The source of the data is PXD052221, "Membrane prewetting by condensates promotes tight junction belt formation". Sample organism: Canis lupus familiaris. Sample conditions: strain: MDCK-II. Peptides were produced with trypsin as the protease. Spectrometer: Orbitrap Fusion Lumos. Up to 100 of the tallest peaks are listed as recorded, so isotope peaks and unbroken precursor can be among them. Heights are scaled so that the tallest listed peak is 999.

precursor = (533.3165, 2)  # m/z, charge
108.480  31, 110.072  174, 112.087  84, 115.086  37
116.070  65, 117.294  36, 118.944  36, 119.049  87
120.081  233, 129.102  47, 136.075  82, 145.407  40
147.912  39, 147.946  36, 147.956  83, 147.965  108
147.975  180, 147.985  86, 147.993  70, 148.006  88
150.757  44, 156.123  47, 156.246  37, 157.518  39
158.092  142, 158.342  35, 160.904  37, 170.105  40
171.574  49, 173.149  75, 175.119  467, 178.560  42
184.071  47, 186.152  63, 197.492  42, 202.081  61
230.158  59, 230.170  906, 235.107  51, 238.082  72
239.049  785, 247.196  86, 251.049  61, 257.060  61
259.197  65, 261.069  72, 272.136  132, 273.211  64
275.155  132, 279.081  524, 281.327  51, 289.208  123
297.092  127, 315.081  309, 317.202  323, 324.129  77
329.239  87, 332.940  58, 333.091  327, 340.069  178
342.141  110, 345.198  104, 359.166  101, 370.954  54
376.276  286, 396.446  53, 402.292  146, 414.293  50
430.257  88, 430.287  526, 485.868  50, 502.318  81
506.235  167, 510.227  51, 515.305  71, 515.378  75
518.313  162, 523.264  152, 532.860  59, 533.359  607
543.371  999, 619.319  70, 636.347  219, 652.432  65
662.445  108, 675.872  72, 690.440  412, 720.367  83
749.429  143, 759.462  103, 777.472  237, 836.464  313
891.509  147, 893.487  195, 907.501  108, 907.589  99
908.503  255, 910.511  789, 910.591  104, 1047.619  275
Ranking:
1. (+229.16)-SILFSNR (99%)
Molecular formula: C45[13C]4H81N12[15N]O13
Monoisotopic mass: 1064.6181 Da
Explained intensity: 39%
Residues the ladder does not order: none
Annotation: imm R-NH3 (112.087), imm F (120.081), y1-NH3+ (158.092), y1+ (175.119), whole tag (230.170), y2-NH3+ (272.136), a1+ (289.208), b1+ (317.202), y3-NH3+ (359.166), a2+ (402.292), b2+ (430.287), y4-NH3+ (506.235), a3+ (515.378), y4+ (523.264), b3+ (543.371), y5-NH3+ (619.319), y5+ (636.347), a4+ (662.445), b4+ (690.440), y6+ (749.429), b5-H2O+ (759.462), b5+ (777.472), b6+ (891.509)